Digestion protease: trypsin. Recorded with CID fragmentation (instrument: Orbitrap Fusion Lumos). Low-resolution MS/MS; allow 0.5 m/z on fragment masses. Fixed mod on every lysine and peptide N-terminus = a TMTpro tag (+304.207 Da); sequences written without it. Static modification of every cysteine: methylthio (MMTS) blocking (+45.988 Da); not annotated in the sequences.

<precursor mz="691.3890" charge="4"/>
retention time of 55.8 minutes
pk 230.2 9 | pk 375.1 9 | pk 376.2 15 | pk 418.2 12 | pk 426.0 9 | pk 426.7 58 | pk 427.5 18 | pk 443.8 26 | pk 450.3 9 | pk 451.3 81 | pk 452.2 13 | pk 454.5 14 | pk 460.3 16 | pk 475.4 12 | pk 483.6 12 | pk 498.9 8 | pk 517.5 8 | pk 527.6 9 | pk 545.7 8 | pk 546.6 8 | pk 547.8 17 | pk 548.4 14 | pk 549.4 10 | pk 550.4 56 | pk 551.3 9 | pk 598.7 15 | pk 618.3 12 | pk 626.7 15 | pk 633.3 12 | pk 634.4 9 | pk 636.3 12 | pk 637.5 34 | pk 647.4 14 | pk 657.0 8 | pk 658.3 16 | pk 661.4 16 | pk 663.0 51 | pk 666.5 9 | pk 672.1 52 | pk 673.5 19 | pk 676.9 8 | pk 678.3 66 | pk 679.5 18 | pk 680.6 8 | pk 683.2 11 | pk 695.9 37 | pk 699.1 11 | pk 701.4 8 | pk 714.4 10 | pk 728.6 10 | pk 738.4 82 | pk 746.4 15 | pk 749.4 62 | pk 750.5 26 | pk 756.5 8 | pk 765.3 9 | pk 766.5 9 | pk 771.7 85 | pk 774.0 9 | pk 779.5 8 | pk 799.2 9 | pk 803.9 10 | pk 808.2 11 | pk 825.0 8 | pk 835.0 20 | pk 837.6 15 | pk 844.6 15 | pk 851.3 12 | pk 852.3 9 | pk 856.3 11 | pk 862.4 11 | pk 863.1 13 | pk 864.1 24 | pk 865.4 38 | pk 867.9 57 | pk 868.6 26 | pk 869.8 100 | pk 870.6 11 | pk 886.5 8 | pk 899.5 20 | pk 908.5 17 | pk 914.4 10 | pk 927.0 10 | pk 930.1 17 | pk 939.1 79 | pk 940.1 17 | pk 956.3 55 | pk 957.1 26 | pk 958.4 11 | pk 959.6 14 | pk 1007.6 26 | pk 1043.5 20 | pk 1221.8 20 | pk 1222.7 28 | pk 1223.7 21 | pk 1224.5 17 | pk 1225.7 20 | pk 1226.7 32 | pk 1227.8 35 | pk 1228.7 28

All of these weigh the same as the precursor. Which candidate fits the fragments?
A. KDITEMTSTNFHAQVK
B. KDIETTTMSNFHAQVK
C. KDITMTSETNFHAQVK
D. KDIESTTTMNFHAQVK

B fits best.

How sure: high
Annotation:
771.7,b15 3+
738.4,b14 3+
451.3,y1
939.1,b11 2+
678.3,y3
749.4,y4
426.7,b2 2+
550.4,y2
956.3,y14 2+
672.1,b12 3+
865.4,b10 2+
695.9,b13 3+
1007.6,b12 2+
750.5,y4 M+1
835.0,y12 2+
899.5,y13 2+
679.5,y3 M+1
547.8,b4 2+
452.2,y1 M+1
551.3,y2 M+1
886.5,y5